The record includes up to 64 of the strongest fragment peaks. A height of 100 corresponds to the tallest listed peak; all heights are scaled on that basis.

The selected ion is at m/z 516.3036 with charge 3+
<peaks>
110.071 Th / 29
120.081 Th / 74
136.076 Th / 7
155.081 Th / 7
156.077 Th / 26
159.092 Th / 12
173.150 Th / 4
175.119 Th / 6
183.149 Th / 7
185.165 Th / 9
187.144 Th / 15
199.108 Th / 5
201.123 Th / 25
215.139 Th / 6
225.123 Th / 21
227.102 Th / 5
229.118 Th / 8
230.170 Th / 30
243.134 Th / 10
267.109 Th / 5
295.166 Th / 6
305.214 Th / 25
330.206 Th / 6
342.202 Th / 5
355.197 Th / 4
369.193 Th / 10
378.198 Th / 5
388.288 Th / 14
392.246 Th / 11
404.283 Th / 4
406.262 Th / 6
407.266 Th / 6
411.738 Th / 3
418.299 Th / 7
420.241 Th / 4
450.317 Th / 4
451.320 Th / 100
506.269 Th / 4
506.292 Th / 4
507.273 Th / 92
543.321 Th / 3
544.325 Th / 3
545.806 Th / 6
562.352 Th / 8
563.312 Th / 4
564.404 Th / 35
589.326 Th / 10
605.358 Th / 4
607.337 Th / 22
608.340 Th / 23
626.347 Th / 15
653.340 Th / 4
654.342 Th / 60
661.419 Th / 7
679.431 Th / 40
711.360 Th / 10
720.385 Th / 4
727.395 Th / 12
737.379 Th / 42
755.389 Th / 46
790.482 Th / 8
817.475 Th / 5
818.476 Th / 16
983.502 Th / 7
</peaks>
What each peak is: y1 +K(tmtpro) 451.320, y2 +L 564.404, y3 +D 679.431, b1 +(tmtpro)-S 392.246, b2 +D 507.273, b3 +F 654.342, b4 +T 755.389, b6 +ID 983.502, y3-H2O 661.419, b4-H2O 737.379, a3 626.347, a4 727.395, int. TI-CO 187.144, int. ID-CO 201.123, int. TI 215.139, int. ID 229.118, int. IDL 342.202, immonium F 120.081, whole tag 305.214
Likeliest peptide: (tmtpro)-SDFTIDLK(tmtpro) (very strong, 99%)
Modified residues: a TMTpro tag on the N-terminus and a TMTpro tag on K8; Monoisotopic mass: 1545.8900 Da; Intensity explained: 61%; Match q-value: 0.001; From protein: Beta-1,3-glucosyltransferase (B3GLCT, Q6Y288); Taxon: Homo sapiens; Stretches of unproven order: none

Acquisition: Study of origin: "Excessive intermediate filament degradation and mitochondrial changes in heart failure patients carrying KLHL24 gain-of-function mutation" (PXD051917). The sample was sourced from Homo sapiens. The digest was prepared with trypsin. Fragmentation: HCD; instrument: Orbitrap Exploris 480.